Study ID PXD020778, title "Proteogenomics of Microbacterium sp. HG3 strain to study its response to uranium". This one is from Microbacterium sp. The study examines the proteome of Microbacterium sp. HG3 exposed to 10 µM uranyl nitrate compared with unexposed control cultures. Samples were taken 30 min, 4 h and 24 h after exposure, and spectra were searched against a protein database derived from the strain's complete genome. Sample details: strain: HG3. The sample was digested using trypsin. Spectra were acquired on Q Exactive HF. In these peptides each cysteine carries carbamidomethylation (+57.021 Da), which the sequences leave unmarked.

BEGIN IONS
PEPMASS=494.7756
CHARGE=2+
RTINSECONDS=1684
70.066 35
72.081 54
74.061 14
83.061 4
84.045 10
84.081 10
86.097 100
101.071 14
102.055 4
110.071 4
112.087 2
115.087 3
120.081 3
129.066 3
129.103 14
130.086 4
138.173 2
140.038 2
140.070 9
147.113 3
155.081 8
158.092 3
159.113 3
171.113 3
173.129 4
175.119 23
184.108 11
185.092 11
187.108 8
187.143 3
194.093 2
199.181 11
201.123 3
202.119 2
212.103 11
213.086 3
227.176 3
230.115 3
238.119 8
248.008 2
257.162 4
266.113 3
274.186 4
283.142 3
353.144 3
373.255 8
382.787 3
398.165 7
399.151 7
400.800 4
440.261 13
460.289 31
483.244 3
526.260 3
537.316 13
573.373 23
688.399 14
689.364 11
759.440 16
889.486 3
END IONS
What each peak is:
175.119	y1 +R
274.186	y2 +V
373.255	y3 +V
460.289	y4 +S
573.373	y5 +L
688.399	y6 +D
759.440	y7 +A
230.115	b2 +QT
158.092	y1-17
257.162	y2-17
212.103	b2-18
213.086	b2-17
283.142	b3-18
398.165	b4-18
399.151	b4-17
101.071	a1
202.119	a2
159.113	SV-28 internal
173.129	LS-28 internal
187.108	SV internal
201.123	LS internal
72.081	Imm-V
74.061	Imm-T
84.045	Imm-Q-17
86.097	Imm-L/I
112.087	Imm-R-17
What it could be:
  QTADLSVVR, 99%
Mods: none; Calculated monoisotopic mass: 987.5349 Da; Share of listed intensity explained: 63%; Backbone bonds with an ion: 7 of 8; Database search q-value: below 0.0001; Observed mass: 987.537 Da; Order taken from the database: Q1-T2